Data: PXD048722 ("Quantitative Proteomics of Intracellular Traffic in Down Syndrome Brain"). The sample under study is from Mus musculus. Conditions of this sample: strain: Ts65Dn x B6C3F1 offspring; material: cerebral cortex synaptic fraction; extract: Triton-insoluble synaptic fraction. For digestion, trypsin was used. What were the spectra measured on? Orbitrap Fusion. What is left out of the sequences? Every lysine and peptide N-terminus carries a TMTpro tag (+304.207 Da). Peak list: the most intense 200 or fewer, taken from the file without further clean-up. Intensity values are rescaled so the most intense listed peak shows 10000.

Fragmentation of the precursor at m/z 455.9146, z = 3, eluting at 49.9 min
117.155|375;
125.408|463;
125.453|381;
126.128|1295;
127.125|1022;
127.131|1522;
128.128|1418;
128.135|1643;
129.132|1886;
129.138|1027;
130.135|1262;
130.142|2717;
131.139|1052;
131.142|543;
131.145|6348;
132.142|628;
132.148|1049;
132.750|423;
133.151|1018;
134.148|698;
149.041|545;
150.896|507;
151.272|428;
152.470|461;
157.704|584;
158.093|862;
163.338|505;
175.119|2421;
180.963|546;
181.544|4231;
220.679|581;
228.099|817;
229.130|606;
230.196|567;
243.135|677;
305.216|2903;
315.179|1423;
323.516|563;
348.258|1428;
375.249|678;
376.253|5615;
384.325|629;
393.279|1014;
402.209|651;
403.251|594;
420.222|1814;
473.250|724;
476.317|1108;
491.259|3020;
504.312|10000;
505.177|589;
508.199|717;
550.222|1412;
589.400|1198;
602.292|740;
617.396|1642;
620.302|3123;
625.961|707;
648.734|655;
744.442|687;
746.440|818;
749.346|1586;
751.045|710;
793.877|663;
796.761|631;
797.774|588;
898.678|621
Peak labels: 175.12 y1+ +R; 420.22 y4+ +SSA; 491.26 y5+ +A; 620.30 y6+ +E; 749.35 y7+ +E; 376.25 b1+ +A; 504.31 b2+ +Q; 617.40 b3+ +L; 746.44 b4+ +E; 158.09 y1-NH3+; 229.13 y2-NH3+; 315.18 y3-H2O+; 402.21 y4-H2O+; 473.25 y5-H2O+; 602.29 y6-H2O+; 348.26 a1+; 476.32 a2+; 589.40 a3+; 243.14 internal LE; 305.22 cleaved tag; 126.13 tag reporter; 127.13 tag reporter; 127.13 tag reporter; 128.13 tag reporter; 128.14 tag reporter; 129.13 tag reporter; 129.14 tag reporter; 130.14 tag reporter; 130.14 tag reporter; 131.14 tag reporter; 131.14 tag reporter; 131.15 tag reporter; 132.14 tag reporter; 132.15 tag reporter; 133.15 tag reporter; 134.15 tag reporter
Leading candidate: AQLEEASSAR [99%]
Elemental formula: C50[13C]7H97N15[15N]2O21; Precursor mass error: -0.1 ppm; Bond coverage: 7 of 9; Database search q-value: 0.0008; From protein: Alpha-internexin (Ina, P46660); Position in protein: 152-161; Species: Mus musculus; Measured neutral mass: 1364.722 Da